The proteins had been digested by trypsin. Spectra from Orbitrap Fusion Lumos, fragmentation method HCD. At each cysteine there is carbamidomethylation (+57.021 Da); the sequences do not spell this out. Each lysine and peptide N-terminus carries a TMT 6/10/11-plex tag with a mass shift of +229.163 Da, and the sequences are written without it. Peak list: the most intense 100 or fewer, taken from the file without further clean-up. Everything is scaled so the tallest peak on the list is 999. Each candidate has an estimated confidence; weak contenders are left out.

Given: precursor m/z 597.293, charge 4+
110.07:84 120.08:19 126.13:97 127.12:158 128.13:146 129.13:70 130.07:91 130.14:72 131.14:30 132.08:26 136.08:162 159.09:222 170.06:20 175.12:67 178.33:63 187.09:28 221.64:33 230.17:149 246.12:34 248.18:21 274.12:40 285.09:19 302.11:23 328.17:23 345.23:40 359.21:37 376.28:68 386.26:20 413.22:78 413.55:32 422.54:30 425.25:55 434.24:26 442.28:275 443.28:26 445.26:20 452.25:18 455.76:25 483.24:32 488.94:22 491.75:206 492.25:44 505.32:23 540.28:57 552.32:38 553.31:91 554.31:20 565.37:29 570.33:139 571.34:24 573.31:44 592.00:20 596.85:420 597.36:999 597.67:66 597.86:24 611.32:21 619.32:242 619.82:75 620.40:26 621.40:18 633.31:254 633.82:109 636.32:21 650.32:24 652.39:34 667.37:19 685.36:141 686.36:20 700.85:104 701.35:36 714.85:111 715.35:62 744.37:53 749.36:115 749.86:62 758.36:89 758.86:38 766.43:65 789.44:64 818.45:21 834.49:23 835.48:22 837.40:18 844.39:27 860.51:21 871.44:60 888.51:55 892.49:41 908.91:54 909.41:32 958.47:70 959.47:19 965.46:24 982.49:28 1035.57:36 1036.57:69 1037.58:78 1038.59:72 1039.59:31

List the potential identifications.
SQHERDPWYSWDQPGLR
Confidence in the match: almost certain, 99%

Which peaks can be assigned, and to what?
m/z 442.28: y4
m/z 633.31: b8 2+
m/z 159.09: W immonium
m/z 491.75: b6 2+
m/z 136.08: Y immonium
m/z 127.12: tag reporter
m/z 230.17: tag ion
m/z 128.13: tag reporter
m/z 685.36: y6
m/z 570.33: y5
m/z 749.36: b10-H2O 2+
m/z 714.85: b9 2+
m/z 633.82: b8 2+ isotope
m/z 126.13: tag reporter
m/z 553.31: y5-NH3
m/z 758.36: b10 2+
m/z 110.07: H immonium
m/z 130.14: tag reporter
m/z 129.13: tag reporter
m/z 958.47: y8
m/z 175.12: y1
m/z 715.35: b9 2+ isotope
m/z 749.86: b10-H2O 2+ isotope
m/z 871.44: y7
m/z 540.28: b7 2+
m/z 425.25: y4-NH3
m/z 908.91: b12 2+
m/z 492.25: b6 2+ isotope
m/z 274.12: internal SW
m/z 345.23: y3
m/z 758.86: b10 2+ isotope
m/z 246.12: internal SW-CO
m/z 221.64: y4 2+
m/z 483.24: b6-NH3 2+
m/z 909.41: b12 2+ isotope
m/z 422.54: b8 3+
m/z 131.14: tag reporter
m/z 982.49: b6
m/z 443.28: y4 isotope
m/z 434.24: b5 2+
m/z 965.46: b6-NH3
m/z 571.34: y5 isotope
m/z 328.17: b6 3+
m/z 302.11: internal WD
m/z 445.26: b2
m/z 554.31: y5-NH3 isotope
m/z 686.36: y6 isotope
m/z 959.47: y8 isotope
Probable co-eluting peptide: IFQGNVHNFEK/3 at m/z 597.67, with y1 376.28, y2 505.32, y3 652.39, y4 766.43, b5 789.44, b6 888.51